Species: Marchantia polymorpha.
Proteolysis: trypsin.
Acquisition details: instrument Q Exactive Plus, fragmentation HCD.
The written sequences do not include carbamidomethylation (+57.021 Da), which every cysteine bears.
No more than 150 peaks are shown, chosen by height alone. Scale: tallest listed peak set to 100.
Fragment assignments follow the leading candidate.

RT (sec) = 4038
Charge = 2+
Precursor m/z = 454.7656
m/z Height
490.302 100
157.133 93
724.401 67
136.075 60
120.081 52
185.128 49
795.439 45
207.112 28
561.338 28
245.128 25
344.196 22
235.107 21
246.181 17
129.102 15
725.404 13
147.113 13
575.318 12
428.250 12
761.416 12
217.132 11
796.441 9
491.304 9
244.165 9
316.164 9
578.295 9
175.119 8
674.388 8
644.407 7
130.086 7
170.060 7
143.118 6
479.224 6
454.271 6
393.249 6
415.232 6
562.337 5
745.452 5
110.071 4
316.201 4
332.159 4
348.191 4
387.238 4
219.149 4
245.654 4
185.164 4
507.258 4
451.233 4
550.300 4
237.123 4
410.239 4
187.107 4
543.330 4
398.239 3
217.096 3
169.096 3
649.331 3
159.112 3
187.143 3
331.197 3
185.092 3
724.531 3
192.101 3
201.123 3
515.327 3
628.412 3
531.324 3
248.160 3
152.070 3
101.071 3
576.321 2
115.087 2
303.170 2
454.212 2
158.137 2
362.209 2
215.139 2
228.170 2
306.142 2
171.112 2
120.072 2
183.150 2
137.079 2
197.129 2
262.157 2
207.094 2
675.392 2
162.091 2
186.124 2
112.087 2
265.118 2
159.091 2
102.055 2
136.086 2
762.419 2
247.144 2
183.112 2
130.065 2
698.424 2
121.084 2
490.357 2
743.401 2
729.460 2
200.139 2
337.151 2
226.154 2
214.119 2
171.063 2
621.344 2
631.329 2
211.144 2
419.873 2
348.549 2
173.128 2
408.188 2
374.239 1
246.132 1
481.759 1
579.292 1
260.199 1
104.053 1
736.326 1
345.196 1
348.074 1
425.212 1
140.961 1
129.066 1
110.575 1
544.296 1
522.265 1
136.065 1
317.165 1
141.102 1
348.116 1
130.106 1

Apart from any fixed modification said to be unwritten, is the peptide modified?
No, nothing to report.

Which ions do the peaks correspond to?
147.113 -> y1 +K; 246.181 -> y2 +V; 393.249 -> y3 +F; 490.302 -> y4 +P; 245.654 -> y4^2+; 561.338 -> y5 +A; 724.401 -> y6 +Y; 795.439 -> y7 +A; 185.128 -> b2 +LA; 348.191 -> b3 +Y; 129.102 -> y1-H2O; 130.086 -> y1-NH3; 228.170 -> y2-H2O; 157.133 -> a2; 141.102 -> internal-AP-CO; 169.096 -> internal-AP; 207.112 -> internal-AY-CO; 217.132 -> internal-PF-CO; 219.149 -> internal-FV-CO; 235.107 -> internal-AY; 245.128 -> internal-PF; 247.144 -> internal-FV; 306.142 -> internal-AYA; 316.164 -> internal-APF; 332.159 -> internal-YAP; 344.196 -> internal-PFV; 415.232 -> internal-APFV; 479.224 -> internal-YAPF; 120.081 -> imm. F; 136.075 -> imm. Y; 121.084 -> imm. F iso1; 130.106 -> y1-H2O iso1; 137.079 -> imm. Y iso1; 158.137 -> a2 iso1; 246.132 -> internal-PF iso1; 317.165 -> internal-APF iso1; 345.196 -> internal-PFV iso1; 491.304 -> y4 iso1; 562.337 -> y5 iso1; 725.404 -> y6 iso1; 796.441 -> y7 iso1

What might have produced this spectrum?
LAYAPFVK (0.99)

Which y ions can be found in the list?
y1, y2, y3, y4, y5, y6 and y7.

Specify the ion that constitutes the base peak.
That peak, m/z 490.302, is y4: the last 4 residues (PFVK), charge 1+.

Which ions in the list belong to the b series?
b2 and b3.